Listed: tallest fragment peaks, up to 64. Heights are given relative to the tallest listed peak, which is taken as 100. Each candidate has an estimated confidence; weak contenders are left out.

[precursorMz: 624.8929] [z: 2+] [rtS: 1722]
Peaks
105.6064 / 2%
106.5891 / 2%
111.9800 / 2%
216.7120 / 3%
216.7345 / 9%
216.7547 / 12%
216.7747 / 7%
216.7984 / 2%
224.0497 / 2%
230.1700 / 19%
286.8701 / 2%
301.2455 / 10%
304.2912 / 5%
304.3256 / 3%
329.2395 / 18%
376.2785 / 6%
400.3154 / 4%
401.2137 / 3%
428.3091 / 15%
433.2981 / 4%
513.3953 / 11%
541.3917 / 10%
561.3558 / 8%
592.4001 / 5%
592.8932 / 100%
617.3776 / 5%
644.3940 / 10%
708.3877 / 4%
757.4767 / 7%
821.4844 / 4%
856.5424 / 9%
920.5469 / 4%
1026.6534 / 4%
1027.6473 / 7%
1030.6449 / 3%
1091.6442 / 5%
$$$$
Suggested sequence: (+229.16)-VVIM(+15.99)GAGK(+229.16)
Posterior probability: 0.99
Theoretical neutral mass: 1247.7677 Da
Share of listed intensity explained: 75%
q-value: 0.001
Stretches of unproven order: G5-A6
Peak labels: 376.28 -> y(1)+, 433.30 -> y(2)+, 561.36 -> y(4)+, 708.39 -> y(5)+, 821.48 -> y(6)+, 920.55 -> y(7)+, 329.24 -> b(1)+, 428.31 -> b(2)+, 541.39 -> b(3)+, 644.39 -> y(5)-CH4SO+, 757.48 -> y(6)-CH4SO+, 856.54 -> y(7)-CH4SO+, 301.25 -> a(1)+, 400.32 -> a(2)+, 513.40 -> a(3)+, 592.89 -> prec-CH4SO++, 230.17 -> cleaved tag

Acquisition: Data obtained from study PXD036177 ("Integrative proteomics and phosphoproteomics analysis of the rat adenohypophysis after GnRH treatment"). Species of origin: Rattus norvegicus. Conditions of this sample: material: adenohypophysis; multiplexed conditions: negative control and GnRH (gonadorelin) treated. The digestion used trypsin. Recorded with HCD fragmentation (instrument: Q Exactive HF).